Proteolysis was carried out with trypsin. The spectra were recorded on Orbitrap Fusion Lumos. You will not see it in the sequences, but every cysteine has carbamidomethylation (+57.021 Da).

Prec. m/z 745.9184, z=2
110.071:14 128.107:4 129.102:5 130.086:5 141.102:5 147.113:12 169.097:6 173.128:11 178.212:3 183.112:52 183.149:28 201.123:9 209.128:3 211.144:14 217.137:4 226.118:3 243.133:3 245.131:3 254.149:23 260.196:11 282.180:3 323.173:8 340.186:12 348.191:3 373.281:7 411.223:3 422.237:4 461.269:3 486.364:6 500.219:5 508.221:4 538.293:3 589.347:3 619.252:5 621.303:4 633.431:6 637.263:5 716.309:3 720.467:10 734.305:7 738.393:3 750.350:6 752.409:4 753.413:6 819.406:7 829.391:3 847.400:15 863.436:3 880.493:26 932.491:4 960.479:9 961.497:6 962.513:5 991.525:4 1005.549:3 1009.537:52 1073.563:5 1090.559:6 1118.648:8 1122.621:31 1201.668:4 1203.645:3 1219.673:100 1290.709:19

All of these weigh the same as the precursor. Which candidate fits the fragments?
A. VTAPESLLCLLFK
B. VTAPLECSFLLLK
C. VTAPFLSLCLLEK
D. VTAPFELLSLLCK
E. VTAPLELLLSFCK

Candidate B, VTAPLECSFLLLK. Matched b and y fragment ions: 5 for A, 12 for B, 5 for C, 5 for D and 7 for E.

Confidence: very high, 99%
Fragment assignments: y1 at 147.113, y2 at 260.196, y3 at 373.281, y4 at 486.364, y5 at 633.431, y6 at 720.467, y7 at 880.493, y8 at 1009.537, y9 at 1122.621, y10 at 1219.673, y11 at 1290.709, b2 at 201.123, y1-H2O at 129.102, y1-NH3 at 130.086, y8-H2O at 991.525, y10-H2O at 1201.668, b2-H2O at 183.112, b3-H2O at 254.149, a2 at 173.128, int. AP-CO at 141.102, int. AP at 169.097, int. PL-CO at 183.149, int. PL at 211.144, int. LE at 243.133, int. APL at 282.180, int. PLE at 340.186, int. SFL at 348.191, int. APLE at 411.223, int. PLEC at 500.219, int. CSFL at 508.221